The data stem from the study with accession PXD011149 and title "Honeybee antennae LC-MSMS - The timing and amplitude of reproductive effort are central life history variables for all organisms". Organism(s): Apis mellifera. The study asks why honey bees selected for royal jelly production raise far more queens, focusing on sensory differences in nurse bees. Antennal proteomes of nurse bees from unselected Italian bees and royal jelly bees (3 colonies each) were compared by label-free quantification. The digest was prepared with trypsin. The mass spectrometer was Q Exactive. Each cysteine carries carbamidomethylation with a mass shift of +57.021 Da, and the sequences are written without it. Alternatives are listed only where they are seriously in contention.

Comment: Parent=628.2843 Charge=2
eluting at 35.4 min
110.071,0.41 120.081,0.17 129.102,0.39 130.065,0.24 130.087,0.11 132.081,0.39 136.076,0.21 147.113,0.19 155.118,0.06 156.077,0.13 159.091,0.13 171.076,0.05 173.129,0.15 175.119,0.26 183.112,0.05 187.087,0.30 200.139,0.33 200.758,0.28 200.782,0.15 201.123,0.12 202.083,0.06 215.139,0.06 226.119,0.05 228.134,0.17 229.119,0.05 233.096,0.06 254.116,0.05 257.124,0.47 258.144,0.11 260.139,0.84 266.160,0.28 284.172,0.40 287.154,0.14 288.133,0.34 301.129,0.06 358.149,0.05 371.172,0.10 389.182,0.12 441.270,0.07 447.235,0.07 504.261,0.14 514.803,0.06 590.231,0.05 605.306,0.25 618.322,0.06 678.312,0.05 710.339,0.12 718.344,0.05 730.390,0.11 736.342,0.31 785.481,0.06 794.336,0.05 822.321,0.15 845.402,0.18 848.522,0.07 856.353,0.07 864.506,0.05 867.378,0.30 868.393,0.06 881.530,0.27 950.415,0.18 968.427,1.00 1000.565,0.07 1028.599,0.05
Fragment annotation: y1 (147.113) | y2 (284.172) | y3 (447.235) | y4 (504.261) | y5 (605.306) | y6 (736.342) | y7 (867.378) | y8 (968.427) | b2 (288.133) | b3 (389.182) | y1-H2O (129.102) | y1-NH3 (130.087) | y2-H2O (266.160) | y6-H2O (718.344) | y8-H2O (950.415) | b3-H2O (371.172) | a2 (260.139) | int. TM (233.096) | int. YH (301.129) | int. GYH (358.149) | immonium H (110.071) | immonium Y (136.076) | immonium W (159.091)
Peptide call: TWTMMTGYHK
Chance of being right: 99%
Mods: none; Precursor error: +1.2 ppm; Explained intensity: 52%; Cleavages seen: 8 of 9; Observed mass: 1254.554 Da